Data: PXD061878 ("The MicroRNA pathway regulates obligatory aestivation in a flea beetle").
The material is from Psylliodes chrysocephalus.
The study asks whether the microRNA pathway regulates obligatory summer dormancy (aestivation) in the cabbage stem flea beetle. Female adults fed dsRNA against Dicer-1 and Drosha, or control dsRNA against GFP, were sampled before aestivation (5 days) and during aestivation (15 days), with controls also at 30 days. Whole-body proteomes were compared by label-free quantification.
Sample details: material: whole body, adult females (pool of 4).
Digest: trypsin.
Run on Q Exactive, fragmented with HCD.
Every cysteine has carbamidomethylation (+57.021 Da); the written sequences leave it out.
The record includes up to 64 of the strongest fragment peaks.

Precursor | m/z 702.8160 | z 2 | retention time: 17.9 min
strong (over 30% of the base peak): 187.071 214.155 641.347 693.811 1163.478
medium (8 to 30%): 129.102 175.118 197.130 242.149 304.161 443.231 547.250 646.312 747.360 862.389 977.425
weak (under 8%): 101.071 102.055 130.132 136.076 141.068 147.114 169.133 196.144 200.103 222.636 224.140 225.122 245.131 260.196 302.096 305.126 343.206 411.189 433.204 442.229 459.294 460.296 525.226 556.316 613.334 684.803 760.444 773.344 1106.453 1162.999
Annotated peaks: 693.811 [precursor-H2O 2+], 1163.478 [y10], 214.155 [a2], 187.071 [internal GE], 977.425 [y8], 547.250 [y4], 175.118 [y1], 747.360 [y6], 862.389 [y7], 304.161 [y2], 646.312 [y5], 242.149 [b2], 225.122 [b2-NH3], 411.189 [b4-NH3], 302.096 [internal GED], 102.055 [imm(E)], 433.204 [y3], 224.140 [b2-H2O], 101.071 [a1], 525.226 [b5-H2O], 1106.453 [y9]
Assignment: QLGEDDTVNEER, 99%
Formula: C55H89N17O26; Mass error: +0.7 ppm; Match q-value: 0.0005; Neutral mass: 1403.617 Da; Stretches of unproven order: Q1-L2